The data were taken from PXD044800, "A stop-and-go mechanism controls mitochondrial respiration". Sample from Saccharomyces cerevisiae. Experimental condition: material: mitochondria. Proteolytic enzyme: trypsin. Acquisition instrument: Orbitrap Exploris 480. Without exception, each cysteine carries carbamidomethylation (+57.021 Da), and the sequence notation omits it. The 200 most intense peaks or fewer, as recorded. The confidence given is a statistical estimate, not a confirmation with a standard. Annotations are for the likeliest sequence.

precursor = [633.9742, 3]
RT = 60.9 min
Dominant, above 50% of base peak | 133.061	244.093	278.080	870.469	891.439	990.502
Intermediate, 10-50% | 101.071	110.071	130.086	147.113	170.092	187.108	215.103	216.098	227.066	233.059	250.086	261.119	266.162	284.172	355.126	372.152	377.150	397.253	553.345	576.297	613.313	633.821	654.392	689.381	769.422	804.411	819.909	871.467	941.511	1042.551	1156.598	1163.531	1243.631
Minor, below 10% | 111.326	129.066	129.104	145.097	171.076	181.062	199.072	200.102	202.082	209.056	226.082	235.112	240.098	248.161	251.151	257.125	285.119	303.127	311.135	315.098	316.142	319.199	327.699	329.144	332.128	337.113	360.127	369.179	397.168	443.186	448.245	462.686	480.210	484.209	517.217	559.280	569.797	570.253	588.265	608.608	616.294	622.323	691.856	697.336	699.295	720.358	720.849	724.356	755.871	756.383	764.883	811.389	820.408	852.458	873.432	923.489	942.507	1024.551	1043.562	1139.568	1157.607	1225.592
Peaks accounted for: no ion series assigned
Candidate peptides: no peptide assigned